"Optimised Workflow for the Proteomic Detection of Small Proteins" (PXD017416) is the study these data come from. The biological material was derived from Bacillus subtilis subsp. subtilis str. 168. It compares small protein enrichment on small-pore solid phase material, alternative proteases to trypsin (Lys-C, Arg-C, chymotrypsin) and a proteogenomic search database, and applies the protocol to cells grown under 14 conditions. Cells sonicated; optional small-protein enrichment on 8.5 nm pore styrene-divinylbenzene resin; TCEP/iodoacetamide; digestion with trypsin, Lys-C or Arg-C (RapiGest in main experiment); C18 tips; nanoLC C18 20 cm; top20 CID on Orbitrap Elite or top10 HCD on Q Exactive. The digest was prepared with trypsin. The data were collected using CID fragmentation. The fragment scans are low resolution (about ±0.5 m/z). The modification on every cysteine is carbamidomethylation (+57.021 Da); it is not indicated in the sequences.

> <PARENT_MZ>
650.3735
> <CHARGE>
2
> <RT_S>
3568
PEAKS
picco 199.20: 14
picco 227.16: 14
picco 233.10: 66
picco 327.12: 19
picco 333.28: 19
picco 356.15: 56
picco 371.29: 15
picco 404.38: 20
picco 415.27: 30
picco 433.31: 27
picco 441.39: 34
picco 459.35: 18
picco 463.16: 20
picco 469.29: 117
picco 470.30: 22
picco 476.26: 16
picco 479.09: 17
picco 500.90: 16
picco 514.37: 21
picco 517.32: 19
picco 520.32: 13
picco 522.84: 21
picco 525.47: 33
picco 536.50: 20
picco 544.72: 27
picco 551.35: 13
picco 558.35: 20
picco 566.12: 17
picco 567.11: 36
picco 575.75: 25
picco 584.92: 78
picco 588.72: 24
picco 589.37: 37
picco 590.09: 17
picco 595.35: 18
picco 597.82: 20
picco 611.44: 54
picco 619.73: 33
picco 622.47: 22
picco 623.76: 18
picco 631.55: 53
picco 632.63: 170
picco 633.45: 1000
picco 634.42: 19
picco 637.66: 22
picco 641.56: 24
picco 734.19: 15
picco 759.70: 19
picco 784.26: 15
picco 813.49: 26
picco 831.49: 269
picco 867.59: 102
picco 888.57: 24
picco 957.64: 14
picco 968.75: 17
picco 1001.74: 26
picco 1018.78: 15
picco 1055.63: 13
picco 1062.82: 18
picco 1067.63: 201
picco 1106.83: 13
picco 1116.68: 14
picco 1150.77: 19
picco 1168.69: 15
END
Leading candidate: LLEIPSDVTVTL
How sure: 99%
Modifications: none
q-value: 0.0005
Species: Bacillus subtilis
Interpreted peaks: y2 = 233.10, y4 = 433.31, y8 = 831.49, b3 = 356.15, b4 = 469.29, b8 = 867.59, b10 = 1067.63, y4-H2O = 415.27, y5-H2O = 514.37, y8-H2O = 813.49, a4 = 441.39, precursor-H2O(2+) = 641.56, b4 iso1 = 470.30